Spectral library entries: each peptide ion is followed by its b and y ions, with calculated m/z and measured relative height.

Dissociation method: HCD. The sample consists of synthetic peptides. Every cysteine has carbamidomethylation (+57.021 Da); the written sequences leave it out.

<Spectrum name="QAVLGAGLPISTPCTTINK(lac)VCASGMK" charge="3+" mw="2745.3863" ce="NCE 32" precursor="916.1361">
<mass>147.1128 200.1030 278.1533 299.1714 335.1747 412.2554 422.2068 469.2769 476.7332 493.2439 540.3140 597.3355 653.2745 710.4196 807.4723 870.4099 920.5564 952.4590 1007.5884 1066.5020 1108.6361 1127.5822 1139.5657 1179.5861 1300.6477 1309.6711</mass>
<ab>42 37 9 85 27 49 42 28 3 30 24 44 3 100 9 4 5 3 1 1 7 1 2 2 1 2</ab>
<assignment>"y1" "b2" "y2" "b3" "y3" "b4" "y4" "b5" "y8^2" "y5" "b6" "b7" "y6" "b8" "b9" "y15^2" "b10" "y8" "b11" "y9" "b12" "b21^2" "y21^2" "y10" "b25^2" "y25^2"</assignment>
</Spectrum>

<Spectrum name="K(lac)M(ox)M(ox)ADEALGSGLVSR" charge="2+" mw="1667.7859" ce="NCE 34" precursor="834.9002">
<mass>175.1190 262.1510 348.1588 361.2194 474.3035 495.1942 531.3250 566.2313 618.3569 675.3784 681.2582 734.8422 788.4625 810.3008 859.4996 881.3380 988.5422 1103.5691 1174.6062 1321.6416 1468.6770</mass>
<ab>33 24 54 13 5 17 19 11 15 100 10 2 61 3 60 4 61 79 77 43 4</ab>
<assignment>"y1" "y2" "b2" "y3" "y4" "b3" "y5" "b4" "y6" "y7" "b5" "y14^2" "y8" "b6" "y9" "b7" "y10" "y11" "y12" "y13" "y14"</assignment>
</Spectrum>

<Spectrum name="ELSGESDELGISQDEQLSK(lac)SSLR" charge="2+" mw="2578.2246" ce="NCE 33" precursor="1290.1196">
<mass>175.1190 243.1339 375.2350 387.1874 462.2671 662.3832 718.2890 749.4152 847.3316 862.4993 990.5579 1119.6005 1234.6273 1362.6859 1449.7180 1562.8020 1619.8235 1732.9076</mass>
<ab>16 10 13 8 21 9 9 30 8 14 11 29 24 19 100 13 54 13</ab>
<assignment>"y1" "b2" "y3" "b4" "y4" "y5" "b7" "y6" "b8" "y7" "y8" "y9" "y10" "y11" "y12" "y13" "y14" "y15"</assignment>
</Spectrum>

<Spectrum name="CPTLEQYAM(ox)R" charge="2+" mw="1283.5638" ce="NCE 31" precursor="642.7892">
<mass>175.1190 322.1544 393.1915 463.7237 514.2475 556.2548 562.7739 601.2650 684.3134 729.3236 813.3560 926.4400 1027.4877 1124.5405</mass>
<ab>42 7 27 2 6 42 45 6 61 1 100 48 48 12</ab>
<assignment>"y1" "y2" "y3" "y7^2" "y8^2" "y4" "y9^2" "b5" "y5" "b6" "y6" "y7" "y8" "y9"</assignment>
</Spectrum>

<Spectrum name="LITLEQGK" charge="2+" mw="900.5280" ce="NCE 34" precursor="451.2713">
<mass>147.1128 204.1343 227.1754 328.2231 332.1928 461.2354 574.3195 675.3672 755.4298 788.4512</mass>
<ab>10 15 21 2 27 29 20 100 2 11</ab>
<assignment>"y1" "y2" "b2" "b3" "y3" "y4" "y5" "y6" "b7" "y7"</assignment>
</Spectrum>

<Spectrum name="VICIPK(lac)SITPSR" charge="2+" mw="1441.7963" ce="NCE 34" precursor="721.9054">
<mass>175.1190 213.1598 359.2037 430.7455 460.2514 479.2718 535.8138 573.3355 660.3675 860.4836 957.5364 1070.6205</mass>
<ab>5 9 5 1 4 19 1 6 8 4 100 13</ab>
<assignment>"y1" "b2" "y3" "y7^2" "y4" "y8^2" "y9^2" "y5" "y6" "y7" "y8" "y9"</assignment>
</Spectrum>

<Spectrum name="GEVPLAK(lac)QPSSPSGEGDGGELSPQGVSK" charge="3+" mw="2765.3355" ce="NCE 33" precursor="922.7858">
<mass>147.1128 187.0713 234.1448 286.1397 308.1767 333.2133 383.1925 390.2347 518.2933 567.3137 615.3461 702.3781 767.4298 800.8761 815.4622 844.3921 895.4883 936.4345 944.5048 1001.5262 1058.5476 1173.5746 1230.5961 1416.6602 1503.6921 1600.7449 1871.8617</mass>
<ab>14 27 44 10 5 5 7 25 4 9 100 64 22 27 31 9 28 21 11 11 31 6 24 6 6 11 4</ab>
<assignment>"y1" "b2" "y2" "b3" "y6^2" "y3" "b4" "y4" "y5" "b6" "y6" "y7" "b7" "y17^2" "y8" "y18^2" "b8" "y20^2" "y9" "y10" "y11" "y12" "y13" "y15" "y16" "y17" "y20"</assignment>
</Spectrum>

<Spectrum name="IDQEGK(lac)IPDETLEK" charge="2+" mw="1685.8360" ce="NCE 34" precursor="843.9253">
<mass>147.1128 229.1183 276.1554 357.1768 389.2395 486.2195 490.2871 601.3192 619.3297 743.3570 831.4094 944.4935 1144.6096 1201.6311</mass>
<ab>10 12 4 15 6 4 11 4 14 7 100 29 7 21</ab>
<assignment>"y1" "b2" "y2" "b3" "y3" "b4" "y4" "y10^2" "y5" "b6" "y7" "y8" "y9" "y10"</assignment>
</Spectrum>

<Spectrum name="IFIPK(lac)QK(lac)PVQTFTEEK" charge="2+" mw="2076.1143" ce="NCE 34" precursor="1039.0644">
<mass>147.1128 261.1598 276.1554 405.1980 506.2457 598.3579 653.3141 754.3618 803.9198 852.4462 882.4203 908.9882 981.4888 1078.5415 1278.6576 1406.7162 1703.8850</mass>
<ab>8 77 12 7 12 7 12 21 6 31 10 5 5 100 29 15 25</ab>
<assignment>"y1" "b2" "y2" "y3" "y4" "b9^2" "y5" "y6" "y12^2" "y13^2" "y7" "y14^2" "y8" "y9" "y10" "y11" "y13"</assignment>
</Spectrum>